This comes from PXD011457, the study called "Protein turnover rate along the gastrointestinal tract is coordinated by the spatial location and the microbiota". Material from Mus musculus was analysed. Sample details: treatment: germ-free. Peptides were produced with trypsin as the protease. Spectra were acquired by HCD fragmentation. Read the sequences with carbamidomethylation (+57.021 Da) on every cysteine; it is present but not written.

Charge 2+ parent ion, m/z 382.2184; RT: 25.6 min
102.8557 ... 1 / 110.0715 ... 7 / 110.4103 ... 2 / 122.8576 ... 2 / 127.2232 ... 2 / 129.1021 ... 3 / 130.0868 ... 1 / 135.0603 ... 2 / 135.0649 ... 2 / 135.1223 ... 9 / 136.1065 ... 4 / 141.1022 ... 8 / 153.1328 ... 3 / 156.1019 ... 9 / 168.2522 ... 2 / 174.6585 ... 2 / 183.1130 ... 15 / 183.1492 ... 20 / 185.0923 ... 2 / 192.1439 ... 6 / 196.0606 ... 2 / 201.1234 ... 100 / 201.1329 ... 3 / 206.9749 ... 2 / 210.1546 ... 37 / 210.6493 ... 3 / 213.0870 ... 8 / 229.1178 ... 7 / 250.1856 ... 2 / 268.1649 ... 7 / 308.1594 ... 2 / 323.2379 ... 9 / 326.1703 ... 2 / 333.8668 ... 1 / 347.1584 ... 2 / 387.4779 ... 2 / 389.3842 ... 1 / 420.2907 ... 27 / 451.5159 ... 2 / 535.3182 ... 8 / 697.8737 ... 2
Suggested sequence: DLDPIGK(+6.02) (prob. 99%)
Modified residues: a heavy SILAC label on K7; Molecular formula: C27[13C]6H56N8O12; Share of listed intensity explained: 70%; From protein: Programmed cell death 6-interacting protein (Pdcd6ip, Q9WU78); Position in protein: 328-334; Protein's organism: Mus musculus; Order taken from the database: D1-L2
Peak annotations: {"a(2)": 201.1234, "y(2)": 210.1546, "y(4)": 420.2907, "y(1)-H2O": 135.1223, "y(3)": 323.2379, "y(5)": 535.3182, "int. DP": 213.0870, "b(2)": 229.1178, "y(5)++": 268.1649, "y(2)-H2O": 192.1439, "y(1)-NH3": 136.1065, "y(4)++": 210.6493, "y(1)": 153.1328, "int. DP-CO": 185.0923, "int. LDP": 326.1703}